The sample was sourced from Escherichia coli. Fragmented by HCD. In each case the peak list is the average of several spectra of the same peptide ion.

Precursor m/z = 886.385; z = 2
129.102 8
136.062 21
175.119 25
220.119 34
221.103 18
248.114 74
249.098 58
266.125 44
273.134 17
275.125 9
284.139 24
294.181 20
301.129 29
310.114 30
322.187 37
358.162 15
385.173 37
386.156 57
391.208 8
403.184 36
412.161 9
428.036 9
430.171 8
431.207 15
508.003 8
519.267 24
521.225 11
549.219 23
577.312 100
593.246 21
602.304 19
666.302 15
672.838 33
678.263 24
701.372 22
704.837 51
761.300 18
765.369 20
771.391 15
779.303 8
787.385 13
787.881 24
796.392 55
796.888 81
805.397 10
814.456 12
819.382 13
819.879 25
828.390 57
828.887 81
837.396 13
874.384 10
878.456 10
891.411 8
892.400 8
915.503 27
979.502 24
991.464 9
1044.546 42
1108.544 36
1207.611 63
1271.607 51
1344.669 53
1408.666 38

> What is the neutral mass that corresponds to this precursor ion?
That works out to 1770.755 Da: (m/z − 1.00728) × 2.

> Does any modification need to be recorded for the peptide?
Yes. To be listed: oxidation on M9 and phosphorylation on S12.

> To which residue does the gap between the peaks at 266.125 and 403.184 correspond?
That is a gap of 137.059, so it matches histidine (H) (residue mass 137.059).

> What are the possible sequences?
QHHYETIVM(+15.99)GAS(+79.97)FR (prob. 99%)

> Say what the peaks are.
y1 = 175.119, b2-H2O = 248.114, b2-NH3 = 249.098, b2 = 266.125, int HY-CO = 273.134, int HH = 275.125, int HY = 301.129, y2 = 322.187, b3-H2O = 385.173, b3-NH3 = 386.156, y3-H3PO4 = 391.208, b3 = 403.184, int HYE-H2O = 412.161, int HYE = 430.171, y5-H3PO4 = 519.267, b4-NH3 = 549.219, y6-H3PO4 = 666.302, b5-NH3 = 678.263, y12-H3PO4²⁺ = 704.837, y7-H3PO4 = 765.369, b6-NH3 = 779.303, precursor-H3PO4²⁺ = 837.396, y8-H3PO4 = 878.456, b7-H2O = 891.411, b7-NH3 = 892.400, y9-H3PO4 = 979.502, b8-NH3 = 991.464, y10-H3PO4 = 1108.544, y11-H3PO4 = 1271.607, y12-H3PO4 = 1408.666

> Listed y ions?
y1 and y2.